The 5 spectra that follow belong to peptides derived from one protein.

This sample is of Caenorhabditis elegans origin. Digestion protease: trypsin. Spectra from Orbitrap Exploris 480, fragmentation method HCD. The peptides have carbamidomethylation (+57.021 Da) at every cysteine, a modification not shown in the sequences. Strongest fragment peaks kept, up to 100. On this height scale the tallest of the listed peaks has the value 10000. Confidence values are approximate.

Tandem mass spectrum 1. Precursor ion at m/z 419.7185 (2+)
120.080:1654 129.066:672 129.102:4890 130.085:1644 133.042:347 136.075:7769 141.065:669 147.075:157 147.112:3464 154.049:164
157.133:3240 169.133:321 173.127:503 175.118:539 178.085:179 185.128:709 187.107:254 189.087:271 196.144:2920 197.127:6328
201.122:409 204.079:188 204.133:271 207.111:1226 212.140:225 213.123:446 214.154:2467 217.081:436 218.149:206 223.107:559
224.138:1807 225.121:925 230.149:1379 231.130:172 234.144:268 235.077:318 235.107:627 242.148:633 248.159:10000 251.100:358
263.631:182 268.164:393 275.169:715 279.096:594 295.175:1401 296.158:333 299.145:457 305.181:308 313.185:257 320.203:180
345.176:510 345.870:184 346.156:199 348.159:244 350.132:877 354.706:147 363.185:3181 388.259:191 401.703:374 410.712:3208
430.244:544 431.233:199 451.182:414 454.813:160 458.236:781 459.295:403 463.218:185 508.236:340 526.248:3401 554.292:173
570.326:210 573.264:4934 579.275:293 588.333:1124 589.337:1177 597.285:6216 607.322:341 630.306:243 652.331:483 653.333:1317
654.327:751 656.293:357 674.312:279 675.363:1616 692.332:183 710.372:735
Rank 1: QLAYDTK
ID confidence: 98%
Lower-ranked matches: none
Peaks accounted for:
129.102	y1-H2O
130.085	y1-NH3
136.075	imm(Y)
147.112	y1
157.133	internal LA-CO
185.128	internal LA
189.087	internal DT-CO
207.111	internal AY-CO
214.154	a2
217.081	internal DT
224.138	b2-H2O
225.121	b2-NH3
230.149	y2-H2O
231.130	y2-NH3
235.107	internal AY
242.148	b2
248.159	y2
251.100	internal YD-CO
263.631	y4++
279.096	internal YD
295.175	b3-H2O
296.158	b3-NH3
299.145	y5++
313.185	b3
345.176	y3-H2O
346.156	y3-NH3
350.132	internal AYD
363.185	y3
410.712	parent-H2O++
451.182	internal AYDT
458.236	b4-H2O
463.218	internal LAYD
508.236	y4-H2O
526.248	y4
573.264	b5-H2O
579.275	y5-H2O
597.285	y5
674.312	b6-H2O
710.372	y6

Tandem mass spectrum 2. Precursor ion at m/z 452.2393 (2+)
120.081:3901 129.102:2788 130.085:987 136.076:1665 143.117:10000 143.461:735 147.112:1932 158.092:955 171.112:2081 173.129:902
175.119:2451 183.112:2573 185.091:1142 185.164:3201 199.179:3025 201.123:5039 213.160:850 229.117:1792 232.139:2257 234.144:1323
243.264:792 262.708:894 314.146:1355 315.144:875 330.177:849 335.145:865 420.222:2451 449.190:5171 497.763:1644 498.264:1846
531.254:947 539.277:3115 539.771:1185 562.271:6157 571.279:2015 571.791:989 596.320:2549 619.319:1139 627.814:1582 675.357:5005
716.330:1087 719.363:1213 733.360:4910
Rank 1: EVLINCR
ID confidence: 95%
Lower-ranked matches: none
Peaks accounted for:
158.092	y1-NH3
175.119	y1
201.123	a2
229.117	b2
335.145	y2
449.190	y3
562.271	y4
675.357	y5

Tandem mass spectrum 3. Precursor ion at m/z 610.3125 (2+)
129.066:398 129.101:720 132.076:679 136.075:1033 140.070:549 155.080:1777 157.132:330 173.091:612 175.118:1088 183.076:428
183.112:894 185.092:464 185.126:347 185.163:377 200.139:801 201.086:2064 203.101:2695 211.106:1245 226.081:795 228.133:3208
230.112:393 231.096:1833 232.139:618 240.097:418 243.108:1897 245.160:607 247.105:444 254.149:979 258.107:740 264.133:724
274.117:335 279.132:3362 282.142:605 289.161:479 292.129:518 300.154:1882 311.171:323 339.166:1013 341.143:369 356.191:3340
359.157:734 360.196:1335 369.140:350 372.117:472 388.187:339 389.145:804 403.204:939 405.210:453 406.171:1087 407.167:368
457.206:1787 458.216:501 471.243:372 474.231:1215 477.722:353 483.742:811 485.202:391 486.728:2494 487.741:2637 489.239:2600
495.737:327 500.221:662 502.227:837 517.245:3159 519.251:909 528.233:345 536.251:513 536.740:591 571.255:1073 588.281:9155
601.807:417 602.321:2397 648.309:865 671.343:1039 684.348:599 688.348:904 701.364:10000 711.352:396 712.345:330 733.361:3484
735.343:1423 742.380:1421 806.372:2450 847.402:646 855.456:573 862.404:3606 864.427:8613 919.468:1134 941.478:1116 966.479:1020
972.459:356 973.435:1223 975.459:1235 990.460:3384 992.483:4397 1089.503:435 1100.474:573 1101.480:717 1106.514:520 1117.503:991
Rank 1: LNQYLANNNR
ID confidence: 99%
Lower-ranked matches: none
Peaks accounted for:
136.075	imm(Y)
157.132	internal LA-CO
175.118	y1
185.126	internal LA
200.139	a2
211.106	b2-NH3
228.133	b2
243.108	internal NQ
264.133	internal QY-CO
289.161	y2
292.129	internal QY
339.166	b3-NH3
356.191	b3
403.204	y3
405.210	internal QYL
406.171	internal NQY
500.221	y4-NH3
502.227	b4-NH3
517.245	y4
519.251	b4
571.255	y5-NH3
588.281	y5
701.364	y6
847.402	y7-NH3
864.427	y7
975.459	y8-NH3
992.483	y8
1089.503	y9-NH3
1106.514	y9

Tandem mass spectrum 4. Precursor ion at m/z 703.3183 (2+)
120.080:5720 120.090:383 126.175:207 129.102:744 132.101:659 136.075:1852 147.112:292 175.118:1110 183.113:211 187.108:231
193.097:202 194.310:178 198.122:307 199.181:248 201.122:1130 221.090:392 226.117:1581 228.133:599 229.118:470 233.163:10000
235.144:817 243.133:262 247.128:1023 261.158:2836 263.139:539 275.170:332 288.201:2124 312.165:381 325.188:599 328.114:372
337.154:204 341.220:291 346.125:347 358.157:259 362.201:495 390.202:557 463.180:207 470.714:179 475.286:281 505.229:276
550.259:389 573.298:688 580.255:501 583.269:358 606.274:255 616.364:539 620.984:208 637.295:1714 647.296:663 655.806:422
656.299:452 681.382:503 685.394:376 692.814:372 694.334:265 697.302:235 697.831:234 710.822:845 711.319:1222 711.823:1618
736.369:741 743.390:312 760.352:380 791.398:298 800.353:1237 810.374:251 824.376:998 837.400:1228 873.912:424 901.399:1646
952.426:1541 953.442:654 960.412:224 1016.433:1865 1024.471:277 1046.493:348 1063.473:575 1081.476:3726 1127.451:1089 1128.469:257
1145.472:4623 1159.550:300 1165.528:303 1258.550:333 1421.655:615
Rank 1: FIEDTYSM(+15.99)DLR
ID confidence: 99%
Lower-ranked matches: none
Peaks accounted for:
120.080	imm(F)
136.075	imm(Y)
175.118	y1
201.122	internal DL-CO
229.118	internal DL
233.163	a2
243.133	internal IE
261.158	b2
288.201	y2
328.114	internal EDT-H2O
346.125	internal EDT
358.157	internal IED
362.201	a3
390.202	b3
463.180	internal SM(+15.99)DL
505.229	b4
550.259	y4
573.298	y5-CH4SO
606.274	b5
637.295	y5
800.353	y6
837.400	y7-CH4SO
901.399	y7
952.426	y8-CH4SO
1016.433	y8
1081.476	y9-CH4SO
1127.451	y9-H2O
1128.469	y9-NH3
1145.472	y9
1258.550	y10

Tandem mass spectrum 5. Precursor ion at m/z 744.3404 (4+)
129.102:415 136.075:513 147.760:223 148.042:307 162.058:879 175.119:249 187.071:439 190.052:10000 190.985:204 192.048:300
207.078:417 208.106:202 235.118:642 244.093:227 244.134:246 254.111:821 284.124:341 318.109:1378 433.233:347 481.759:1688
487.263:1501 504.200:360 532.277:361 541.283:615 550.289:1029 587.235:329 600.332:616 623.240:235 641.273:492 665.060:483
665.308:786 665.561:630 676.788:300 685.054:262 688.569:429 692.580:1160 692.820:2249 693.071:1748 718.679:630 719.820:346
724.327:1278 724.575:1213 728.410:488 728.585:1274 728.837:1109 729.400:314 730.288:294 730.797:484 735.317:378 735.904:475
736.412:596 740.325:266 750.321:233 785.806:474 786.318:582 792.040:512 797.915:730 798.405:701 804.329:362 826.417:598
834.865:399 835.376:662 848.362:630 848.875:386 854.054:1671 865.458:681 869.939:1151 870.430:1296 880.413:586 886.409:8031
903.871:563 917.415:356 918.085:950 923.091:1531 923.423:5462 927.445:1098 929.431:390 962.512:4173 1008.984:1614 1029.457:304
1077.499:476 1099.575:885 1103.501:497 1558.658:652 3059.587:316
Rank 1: (+42.01)-M(+15.99)QPGEGYHYDSGPNNAVHPHQLPAGSR
ID confidence: 99%
Lower-ranked matches: none
Peaks accounted for:
136.075	imm(Y)
162.058	a1
175.119	y1
187.071	internal GE
190.052	b1
235.118	internal HP
244.093	internal GEG
244.134	y5++
254.111	b2-CH4SO
284.124	internal PGE
318.109	b2
433.233	y8++
481.759	y9++
487.263	y5
532.277	y15+++
541.283	y10-H2O++
550.289	y10++
665.060	y25++++
665.308	y25++++ M+1
665.561	y25++++ M+2
718.679	y20+++
728.410	y7
730.288	b13-H2O++
792.040	y22+++
797.915	y15++
826.417	y16++
854.054	y24+++
865.458	y8
869.939	y17++
886.409	y25+++
927.445	y18++
962.512	y9
1008.984	y19++
1077.499	y20++
1099.575	y10

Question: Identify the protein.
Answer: PAN2-PAN3 deadenylation complex subunit PAN3 (panl-3, P34653).

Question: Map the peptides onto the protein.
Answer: MQPGEGYHYDSGPNNAVHPHQLPAGSR (1-27), LNQYLANNNR (28-37), QLAYDTK (217-223), EVLINCR (303-309), FIEDTYSMDLR (461-471).

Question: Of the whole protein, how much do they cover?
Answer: Coverage by residue: 62 of 632 (10%).